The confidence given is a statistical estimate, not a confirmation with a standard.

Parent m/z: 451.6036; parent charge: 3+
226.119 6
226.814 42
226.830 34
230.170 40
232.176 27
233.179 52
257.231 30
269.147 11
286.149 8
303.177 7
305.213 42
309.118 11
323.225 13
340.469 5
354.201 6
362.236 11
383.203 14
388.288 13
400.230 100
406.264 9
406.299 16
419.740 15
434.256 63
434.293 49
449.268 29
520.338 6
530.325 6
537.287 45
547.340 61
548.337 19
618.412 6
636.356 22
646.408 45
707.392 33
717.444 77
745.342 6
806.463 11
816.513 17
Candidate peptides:
1) (+304.21)-EIVAVHPQR - 99%
Error: -0.5 ppm | Bonds covered: 7 of 8 | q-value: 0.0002 | Observed mass: 1351.789 Da | Order not fixed by the main ion series: Q8-R9
What each peak is: [(400.230, "y3"), (717.444, "b4"), (434.256, "b1"), (547.340, "b2"), (646.408, "b3"), (537.287, "y4"), (305.213, "tag ion"), (707.392, "y6"), (636.356, "y5"), (816.513, "b5"), (383.203, "y3-NH3"), (806.463, "y7"), (269.147, "y4²⁺"), (406.264, "a1"), (286.149, "y2-NH3"), (303.177, "y2"), (226.119, "internal PQ"), (618.412, "a3"), (354.201, "y6²⁺")]

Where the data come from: Cleaved with trypsin. Instrument = Orbitrap Fusion Lumos.